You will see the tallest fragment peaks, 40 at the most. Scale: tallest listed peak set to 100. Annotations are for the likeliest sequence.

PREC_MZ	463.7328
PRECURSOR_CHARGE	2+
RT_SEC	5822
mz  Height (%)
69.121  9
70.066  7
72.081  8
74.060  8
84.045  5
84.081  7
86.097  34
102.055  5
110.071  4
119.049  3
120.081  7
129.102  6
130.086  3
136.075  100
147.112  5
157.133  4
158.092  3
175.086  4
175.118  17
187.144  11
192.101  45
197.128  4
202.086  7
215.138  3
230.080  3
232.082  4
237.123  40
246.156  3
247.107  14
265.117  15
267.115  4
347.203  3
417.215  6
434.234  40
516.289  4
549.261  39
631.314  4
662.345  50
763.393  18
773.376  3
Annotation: 175.12 y1 +R, 246.16 y2 +A, 347.20 y3 +T, 434.23 y4 +S, 549.26 y5 +D, 662.35 y6 +L, 763.39 y7 +T, 265.12 b2 +YT, 158.09 y1-NH3, 247.11 b2-H2O, 237.12 a2, 187.14 internal TL-CO, 197.13 internal TL-H2O, 215.14 internal TL, 74.06 imm. T, 86.10 imm. L/I, 136.08 imm. Y
Matches:
#1 YTLDSTAR, 0.99
Formula: C39H63N11O15
Precursor error: +0.6 ppm
Explained intensity: 72%
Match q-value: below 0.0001
Taxon: Danio rerio
Measured neutral mass: 925.451 Da

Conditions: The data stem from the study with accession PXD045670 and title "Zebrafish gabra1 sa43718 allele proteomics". organism=Danio rerio. Sample details: material: whole brain homogenate. Enzymatic digestion was performed using trypsin. The measurements were made on Q Exactive.